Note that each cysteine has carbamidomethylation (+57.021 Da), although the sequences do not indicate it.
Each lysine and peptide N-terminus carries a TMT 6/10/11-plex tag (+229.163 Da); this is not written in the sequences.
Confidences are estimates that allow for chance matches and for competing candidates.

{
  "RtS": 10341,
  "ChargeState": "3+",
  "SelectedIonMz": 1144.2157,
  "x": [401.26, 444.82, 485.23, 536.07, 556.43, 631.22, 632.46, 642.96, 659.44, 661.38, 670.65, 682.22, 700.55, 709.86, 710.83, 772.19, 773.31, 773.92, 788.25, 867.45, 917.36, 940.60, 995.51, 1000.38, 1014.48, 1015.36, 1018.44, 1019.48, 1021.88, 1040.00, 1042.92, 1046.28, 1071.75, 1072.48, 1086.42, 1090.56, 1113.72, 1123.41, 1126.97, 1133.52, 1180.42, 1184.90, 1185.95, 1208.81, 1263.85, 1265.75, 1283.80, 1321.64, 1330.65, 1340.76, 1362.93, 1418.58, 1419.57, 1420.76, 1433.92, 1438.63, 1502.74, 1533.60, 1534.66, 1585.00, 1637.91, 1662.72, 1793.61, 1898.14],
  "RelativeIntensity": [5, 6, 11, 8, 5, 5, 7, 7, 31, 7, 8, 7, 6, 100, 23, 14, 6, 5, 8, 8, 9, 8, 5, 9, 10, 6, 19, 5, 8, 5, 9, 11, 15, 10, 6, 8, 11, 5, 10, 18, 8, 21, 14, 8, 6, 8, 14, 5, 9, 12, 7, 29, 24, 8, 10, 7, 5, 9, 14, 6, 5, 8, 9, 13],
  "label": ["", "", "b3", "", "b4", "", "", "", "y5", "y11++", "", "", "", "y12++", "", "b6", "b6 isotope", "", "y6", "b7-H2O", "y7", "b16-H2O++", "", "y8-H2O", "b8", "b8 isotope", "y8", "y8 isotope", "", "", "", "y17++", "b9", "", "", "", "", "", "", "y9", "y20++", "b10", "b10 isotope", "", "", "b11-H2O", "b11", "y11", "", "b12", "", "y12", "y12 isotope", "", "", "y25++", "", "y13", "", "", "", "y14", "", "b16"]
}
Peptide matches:
1) AALATDLEGLVGWLEEDPGMDTEEPYHSR	99%
Modifications: only the fixed ones
Calculated mass: 3429.6238 Da
Precursor error: +0.4 ppm
Matched intensity: 65%
Bonds covered: 17 of 28
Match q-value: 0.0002
Protein match: Hypoxia up-regulated protein 1 (PAPYR_1674, A0ABQ8UYX5)
Taxon: Paratrimastix pyriformis
Precursor neutral mass: 3429.625 Da
Order not fixed by the main ion series: A1-L3, T5-D6, L7-E8, W13-E15, G19-M20, P25-R29

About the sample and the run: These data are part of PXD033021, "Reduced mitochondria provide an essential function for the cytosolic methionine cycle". The sample was taken from Paratrimastix pyriformis. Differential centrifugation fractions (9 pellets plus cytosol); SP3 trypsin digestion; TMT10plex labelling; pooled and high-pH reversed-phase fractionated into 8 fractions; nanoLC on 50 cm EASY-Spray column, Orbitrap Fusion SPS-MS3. Digestion of the proteins employed trypsin. Recorded with CID fragmentation (instrument: Orbitrap Fusion). Expect fragment mass errors of up to 0.5 m/z.